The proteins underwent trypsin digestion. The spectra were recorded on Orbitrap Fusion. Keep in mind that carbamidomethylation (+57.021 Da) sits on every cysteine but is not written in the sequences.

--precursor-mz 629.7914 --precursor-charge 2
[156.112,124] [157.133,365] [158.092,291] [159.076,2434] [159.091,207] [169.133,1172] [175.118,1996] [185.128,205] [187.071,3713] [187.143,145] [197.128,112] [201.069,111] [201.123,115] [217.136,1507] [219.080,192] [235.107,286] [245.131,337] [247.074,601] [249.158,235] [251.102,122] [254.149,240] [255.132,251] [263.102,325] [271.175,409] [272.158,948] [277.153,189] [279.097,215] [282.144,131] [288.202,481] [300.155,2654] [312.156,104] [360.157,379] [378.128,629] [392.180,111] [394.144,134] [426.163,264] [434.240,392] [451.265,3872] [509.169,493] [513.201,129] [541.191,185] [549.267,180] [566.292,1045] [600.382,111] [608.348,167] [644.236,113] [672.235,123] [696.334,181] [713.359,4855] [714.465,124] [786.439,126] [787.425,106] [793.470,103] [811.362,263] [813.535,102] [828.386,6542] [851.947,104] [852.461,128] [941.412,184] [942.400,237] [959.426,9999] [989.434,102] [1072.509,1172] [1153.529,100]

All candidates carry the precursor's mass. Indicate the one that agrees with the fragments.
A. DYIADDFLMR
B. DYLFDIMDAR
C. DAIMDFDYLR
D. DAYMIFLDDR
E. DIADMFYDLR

Final answer: C, DAIMDFDYLR. Ion types: b and y; matched: 3 for A, 3 for B, 10 for C, 3 for D and 6 for E.

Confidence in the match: 99%
Ion assignments:
175.118  y1
288.202  y2
451.265  y3
566.292  y4
713.359  y5
828.386  y6
959.426  y7
1072.509  y8
187.071  b2
300.155  b3
158.092  y1-NH3
271.175  y2-NH3
434.240  y3-NH3
549.267  y4-NH3
696.334  y5-NH3
811.362  y6-NH3
941.412  y7-H2O
942.400  y7-NH3
282.144  b3-H2O
159.076  a2
272.158  a3
157.133  internal AI-CO
185.128  internal AI
217.136  internal IM-CO
219.080  internal MD-CO
235.107  internal DF-CO
245.131  internal IM
247.074  internal MD
249.158  internal YL-CO
251.102  internal DY-CO
263.102  internal DF
277.153  internal YL
279.097  internal DY
360.157  internal IMD
378.128  internal DFD
392.180  internal DYL
394.144  internal MDF
426.163  internal FDY
509.169  internal MDFD
541.191  internal DFDY